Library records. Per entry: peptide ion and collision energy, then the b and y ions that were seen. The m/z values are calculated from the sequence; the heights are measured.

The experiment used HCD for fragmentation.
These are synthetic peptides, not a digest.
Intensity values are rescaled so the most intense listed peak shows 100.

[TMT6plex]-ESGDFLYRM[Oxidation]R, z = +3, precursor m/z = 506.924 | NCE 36
175.119 16 y1
322.154 1 y2
359.213 8 b1
446.245 4 b2
451.239 19 y6(2+)
503.266 8 b3
580.779 1 y9(2+)
599.309 9 b8(2+)
618.293 100 b4
641.319 4 y4
672.826 1 b9(2+)
765.362 26 b5
878.446 6 b6
1041.509 1 b7

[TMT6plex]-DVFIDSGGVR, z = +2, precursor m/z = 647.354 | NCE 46
175.119 59 y1
274.187 3 y2
331.209 4 y3
345.197 100 b1
388.230 7 y4
444.266 56 b2
475.262 91 y5
590.289 7 y6
591.334 63 b3
703.373 4 y7
704.418 12 b4
819.445 21 b5
850.442 6 y8
906.477 3 b6
949.510 14 y9
963.498 4 b7
1020.520 3 b8

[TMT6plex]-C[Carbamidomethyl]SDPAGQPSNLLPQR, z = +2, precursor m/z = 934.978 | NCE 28
175.119 5 y1
390.201 8 b1
400.230 16 y3
477.233 3 b2
513.314 3 y4
592.260 100 b3
626.398 1 y5
760.350 4 b5
817.371 2 b6
924.526 14 y8
945.430 14 b7
1052.585 1 y9
1109.606 3 y10
1277.696 39 y12
1356.641 1 b11
1469.726 4 b12
1479.755 2 y14

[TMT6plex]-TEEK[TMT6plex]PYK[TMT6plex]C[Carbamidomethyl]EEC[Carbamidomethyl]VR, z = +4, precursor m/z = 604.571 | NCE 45
175.119 100 y1
274.187 14 y2
331.218 23 b1
434.218 31 y3
460.260 43 b2
473.784 35 b4(2+)
521.983 19 b7(3+)
522.310 14 b5(2+)
563.261 32 y4
575.327 8 b8(3+)
589.303 41 b3
603.842 9 b6(2+)
605.299 11 y7(2+)
609.660 6 y10(3+)
618.341 15 b9(3+)
661.355 15 b10(3+)
686.831 6 y8(2+)
692.303 16 y5
714.699 3 b11(3+)
735.358 31 y9(2+)
747.721 4 b12(3+)
852.334 28 y6
946.561 3 b4
1209.592 8 y7
1372.655 4 y8
1469.708 16 y9

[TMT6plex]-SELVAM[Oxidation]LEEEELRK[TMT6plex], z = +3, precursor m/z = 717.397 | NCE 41
266.692 3 y2(2+)
317.202 30 b1
323.234 51 y3(2+)
376.276 74 y1
387.755 22 y4(2+)
446.245 90 b2
452.277 35 y5(2+)
516.798 29 y6(2+)
559.329 100 b3
581.319 6 y7(2+)
637.861 14 y8(2+)
645.461 11 y3
658.397 85 b4
729.434 76 b5
774.503 6 y4
876.470 12 b6
903.546 8 y5
1032.589 9 y6
1118.596 3 b8
1161.631 9 y7
1274.715 11 y8
1774.909 4 b13

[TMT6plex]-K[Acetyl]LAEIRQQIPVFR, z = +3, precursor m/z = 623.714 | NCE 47
175.119 100 y1
200.642 6 b1(2+)
257.184 2 b2(2+)
259.658 4 y4(2+)
292.702 4 b3(2+)
316.200 1 y5(2+)
322.187 18 y2
357.223 3 b4(2+)
400.276 78 b1
421.256 8 y3
491.816 15 b6(2+)
513.360 52 b2
518.309 63 y4
522.309 2 y8(2+)
555.845 13 b7(2+)
578.851 17 y9(2+)
584.397 43 b3
619.875 52 b8(2+)
631.393 14 y5
676.417 8 b9(2+)
678.891 2 y11(2+)
713.440 53 b4
724.943 4 b10(2+)
735.433 3 y12(2+)
759.451 8 y6
774.477 1 b11(2+)
826.524 10 b5
848.011 1 b12(2+)
887.510 15 y7
982.625 2 b6
1238.742 1 b8